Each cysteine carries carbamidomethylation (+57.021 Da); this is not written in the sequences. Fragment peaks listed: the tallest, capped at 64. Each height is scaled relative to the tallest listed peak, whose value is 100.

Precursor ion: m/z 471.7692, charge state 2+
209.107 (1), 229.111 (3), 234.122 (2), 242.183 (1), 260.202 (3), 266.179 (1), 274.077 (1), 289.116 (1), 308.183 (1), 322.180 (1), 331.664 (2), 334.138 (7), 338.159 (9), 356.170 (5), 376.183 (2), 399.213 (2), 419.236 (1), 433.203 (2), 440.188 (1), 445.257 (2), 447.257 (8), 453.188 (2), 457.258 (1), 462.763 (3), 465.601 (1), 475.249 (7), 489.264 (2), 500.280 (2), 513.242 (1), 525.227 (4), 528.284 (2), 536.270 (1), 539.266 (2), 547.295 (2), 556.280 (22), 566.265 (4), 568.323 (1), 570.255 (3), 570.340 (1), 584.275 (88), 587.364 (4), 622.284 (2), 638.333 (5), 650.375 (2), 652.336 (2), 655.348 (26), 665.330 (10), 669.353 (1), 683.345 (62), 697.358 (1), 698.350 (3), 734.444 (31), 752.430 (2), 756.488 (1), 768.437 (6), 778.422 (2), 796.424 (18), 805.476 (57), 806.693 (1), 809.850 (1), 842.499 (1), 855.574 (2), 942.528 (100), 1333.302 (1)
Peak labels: b5 584.275, b6 683.345, y7 805.476, y6 734.444, a6 655.348, b7 796.424, b6-H2O 665.330, b3-H2O 338.159, int AFD 334.138, int FDLV 475.249, a7 768.437, b3 356.170, y5 587.364, b5-H2O 566.265, p-H2O++ 462.763, y2 260.202, b7-H2O 778.422, b4-H2O 453.188, int FDL 376.183, b2 209.107, y5-NH3 570.340, y2-H2O 242.183
Candidates:
- HAFDLVLK (99%)
Mods: none
Chemical formula: C45H71N11O11
Calculated mass: 941.5335 Da
Precursor error: -10.2 ppm
Taxon: Periconia digitata
Stretches of unproven order: D4-L5

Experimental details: Sample origin: Periconia digitata. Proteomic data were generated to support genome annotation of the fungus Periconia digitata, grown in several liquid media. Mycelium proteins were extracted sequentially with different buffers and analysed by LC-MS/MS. Sample conditions: strain: Y3 (CNCM I-4278); material: mycelium. Protein cleavage by trypsin. Tandem mass spectra were obtained on timsTOF Pro.